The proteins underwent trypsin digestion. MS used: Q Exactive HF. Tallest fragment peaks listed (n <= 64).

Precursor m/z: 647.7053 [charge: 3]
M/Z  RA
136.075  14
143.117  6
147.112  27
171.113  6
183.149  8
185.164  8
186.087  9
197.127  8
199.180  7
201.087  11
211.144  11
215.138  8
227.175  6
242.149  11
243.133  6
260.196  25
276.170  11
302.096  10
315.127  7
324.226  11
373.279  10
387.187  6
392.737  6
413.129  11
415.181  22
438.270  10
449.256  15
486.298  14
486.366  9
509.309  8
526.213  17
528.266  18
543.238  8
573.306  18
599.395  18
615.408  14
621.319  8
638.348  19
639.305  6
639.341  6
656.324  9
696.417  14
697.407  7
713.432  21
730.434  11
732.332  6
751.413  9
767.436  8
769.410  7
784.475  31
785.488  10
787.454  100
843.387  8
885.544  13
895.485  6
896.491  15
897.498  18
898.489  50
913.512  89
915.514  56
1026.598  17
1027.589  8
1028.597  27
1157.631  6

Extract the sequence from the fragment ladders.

The precursor at m/z 647.7053, charge 3+, has a neutral mass of 1940.094 Da.

Reading from the C-terminal end, the y series starts at water plus a proton (19.018):
y1 147.112: +128.094 = K
y2 260.196: +113.084 = L/I
y3 373.279: +113.083 = L/I
y4 486.366: +113.087 = L/I
y5 615.408: +129.042 = E
y6 730.434: +115.026 = D
y7 787.454: +57.020 = G
y8 915.514: +128.060 = Q
y9 1028.597: +113.083 = L/I
y10 1157.631: +129.034 = E
The last y ion falls 783.47 short of MH+, which corresponds to a gap, left open

b series, N-terminal residue first, counted from a proton (1.007):
b2 276.170: +275.163 = tentatively F + K, order unknown
b(n) 599.395: +323.225 = a gap, left open
b(n) 713.432: +114.037 = N
b(n) 784.475: +71.043 = A
b(n) 913.512: +129.037 = E
b(n) 1026.598: +113.086 = L/I

That gives [275.163 Da][323.225 Da]NAELQGDELLLK; these steps do not settle the rest. Mass does not tell L from I, so L stands for either.

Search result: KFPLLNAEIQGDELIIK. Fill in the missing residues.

275.163 Da is KF, whose residues add up to 275.163.
323.225 Da is PLL, whose residues add up to 323.221.
The whole peptide comes to 1940.098 Da, against 1940.094 measured.

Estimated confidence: very strong, 99%
Explained peaks:
147.112: y1
260.196: y2
373.279: y3
486.366: y4
615.408: y5
730.434: y6
787.454: y7
915.514: y8
1028.597: y9
1157.631: y10
276.170: b2
599.395: b5
713.432: b6
784.475: b7
392.737: b7++
913.512: b8
1026.598: b9
897.498: y8-H2O
898.489: y8-NH3
449.256: y8-H2O++
767.436: b7-NH3
896.491: b8-NH3
183.149: internal-PL-CO
186.087: internal-NA
199.180: internal-LL-CO
201.087: internal-AE
211.144: internal-PL
215.138: internal-EI-CO
227.175: internal-LL
242.149: internal-IQ
243.133: internal-EI
302.096: internal-GDE
315.127: internal-NAE
324.226: internal-PLL
415.181: internal-GDEL
438.270: internal-PLLN
509.309: internal-PLLNA
638.348: internal-PLLNAE